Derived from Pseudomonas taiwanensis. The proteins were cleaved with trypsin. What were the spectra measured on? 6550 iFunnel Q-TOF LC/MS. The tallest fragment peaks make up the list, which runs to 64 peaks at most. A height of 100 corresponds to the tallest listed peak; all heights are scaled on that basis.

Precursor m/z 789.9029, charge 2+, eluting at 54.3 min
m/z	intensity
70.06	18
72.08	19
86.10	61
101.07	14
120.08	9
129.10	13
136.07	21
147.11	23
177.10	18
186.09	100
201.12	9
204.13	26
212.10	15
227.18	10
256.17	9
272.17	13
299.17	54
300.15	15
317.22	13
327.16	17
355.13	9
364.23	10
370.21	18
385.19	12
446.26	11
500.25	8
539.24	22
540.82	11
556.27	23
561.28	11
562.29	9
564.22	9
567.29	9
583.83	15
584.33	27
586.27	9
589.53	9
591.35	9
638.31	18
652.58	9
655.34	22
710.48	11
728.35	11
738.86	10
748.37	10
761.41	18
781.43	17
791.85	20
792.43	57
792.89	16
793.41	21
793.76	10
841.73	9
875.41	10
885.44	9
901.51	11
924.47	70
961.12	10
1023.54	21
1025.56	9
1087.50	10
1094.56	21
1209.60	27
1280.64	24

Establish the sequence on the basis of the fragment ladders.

The uncharged mass of the precursor at m/z 789.9029 (2+) is 1577.791 Da.

y series, reading in from the C-terminus, initial value water plus a proton (19.018):
y1 147.11: +128.09 = K
y2 204.13: +57.02 = G
y3 317.22: +113.09 = L/I
y4 446.26: +129.04 = E
y5 561.28: +115.02 = D
y7 761.41: +200.13 = tentatively L/I + S, or T + V, order unknown
y8 924.47: +163.06 = Y
y9 1023.54: +99.07 = V
y10 1094.56: +71.02 = A
y11 1209.60: +115.04 = D
y12 1280.64: +71.04 = A
Taking the last y ion from MH+ leaves 298.16 = an open gap

b ions: N-terminus first, starting mass one proton (1.007):
b2 186.09: +185.08 = tentatively A + N, or G + Q, order unknown
b3 299.17: +113.08 = L/I
b4 370.21: +71.04 = A
b ion 556.27: +186.06 = tentatively W, or A + D, or E + G, order unknown
b ion 655.34: +99.07 = V

Putting the steps together: <gap 185.08>LADAVY<gap 200.13>DELGK. This is not a full sequence. Leu and Ile weigh the same, so both are written L.

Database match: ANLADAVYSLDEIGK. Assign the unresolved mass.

Gap 185.08 -> AN (185.080)
Gap 200.13 -> SL (200.116)
Total: 1577.794 Da calculated, 1577.791 Da from the precursor.

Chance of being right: 99%
Identified fragments:
186.09 → b2
924.47 → y8
86.10 → imm(L/I)
299.17 → b3
1209.60 → y11
204.13 → y2
1280.64 → y12
556.27 → b6
147.11 → y1
539.24 → b6-NH3
655.34 → b7
1094.56 → y10
136.07 → imm(Y)
1023.54 → y9
72.08 → imm(V)
761.41 → y7
638.31 → b7-NH3
370.21 → b4
300.15 → int LAD
317.22 → y3
129.10 → y1-H2O
446.26 → y4
561.28 → y5